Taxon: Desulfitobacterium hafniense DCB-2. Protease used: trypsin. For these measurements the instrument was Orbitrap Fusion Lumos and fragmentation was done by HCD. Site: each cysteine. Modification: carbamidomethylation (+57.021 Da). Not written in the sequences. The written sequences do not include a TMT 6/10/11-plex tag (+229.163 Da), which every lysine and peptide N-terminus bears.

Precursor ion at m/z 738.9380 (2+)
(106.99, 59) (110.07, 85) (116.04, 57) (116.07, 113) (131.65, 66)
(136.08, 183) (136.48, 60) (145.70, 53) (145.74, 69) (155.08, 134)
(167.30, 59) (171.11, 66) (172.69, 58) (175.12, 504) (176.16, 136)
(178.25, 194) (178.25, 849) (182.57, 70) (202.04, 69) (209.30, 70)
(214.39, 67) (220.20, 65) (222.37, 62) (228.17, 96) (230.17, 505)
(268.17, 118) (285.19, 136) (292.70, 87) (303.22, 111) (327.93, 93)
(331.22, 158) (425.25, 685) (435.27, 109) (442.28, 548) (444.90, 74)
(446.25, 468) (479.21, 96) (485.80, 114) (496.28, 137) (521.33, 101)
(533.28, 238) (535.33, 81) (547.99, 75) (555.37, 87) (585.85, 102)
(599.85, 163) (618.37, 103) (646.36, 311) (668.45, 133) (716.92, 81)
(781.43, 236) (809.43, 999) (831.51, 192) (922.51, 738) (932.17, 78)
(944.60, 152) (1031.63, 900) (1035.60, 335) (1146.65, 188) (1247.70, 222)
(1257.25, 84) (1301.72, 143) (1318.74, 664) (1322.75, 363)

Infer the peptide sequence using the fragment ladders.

For the precursor at m/z 738.9380 in charge state 2+, the neutral mass is 1475.861 Da.

y series, read from the C-terminus, starting from water plus a proton (19.018):
y1 175.12: +156.10 = R
y(n) 442.28: +267.16 = residues not identified by this step
y(n) 555.37: +113.09 = L/I
y(n) 668.45: +113.08 = L/I
y(n) 831.51: +163.06 = Y
y(n) 944.60: +113.09 = L/I
y(n) 1031.63: +87.03 = S
y(n) 1146.65: +115.02 = D
Taking the last y ion from MH+ leaves 330.22 = T with the terminal +229.16

The b series is read from the N-terminus and starts from a proton (1.007):
b1 331.22: +330.21 = T with the terminal +229.16
b2 446.25: +115.03 = D
b3 533.28: +87.03 = S
b4 646.36: +113.08 = L/I
b5 809.43: +163.07 = Y
b6 922.51: +113.08 = L/I
b7 1035.60: +113.09 = L/I

So far the sequence reads TDSLYLL<267.16>R, with masses in place of the unread parts. Leu and Ile weigh the same, so both are written L.

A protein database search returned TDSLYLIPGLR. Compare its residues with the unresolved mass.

267.16 = PGL (calculated 267.158)
The whole peptide comes to 1475.855 Da, against 1475.861 measured.

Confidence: 0.99
Ions assigned: 175.12 y1 | 442.28 y4 | 555.37 y5 | 668.45 y6 | 831.51 y7 | 944.60 y8 | 1031.63 y9 | 1146.65 y10 | 331.22 b1 | 446.25 b2 | 533.28 b3 | 646.36 b4 | 809.43 b5 | 922.51 b6 | 1035.60 b7 | 425.25 y4-NH3 | 303.22 a1 | 618.37 a4 | 781.43 a5 | 155.08 internal-PG | 171.11 internal-GL | 268.17 internal-IPG | 479.21 internal-DSLY | 136.08 imm(Y) | 230.17 tag ion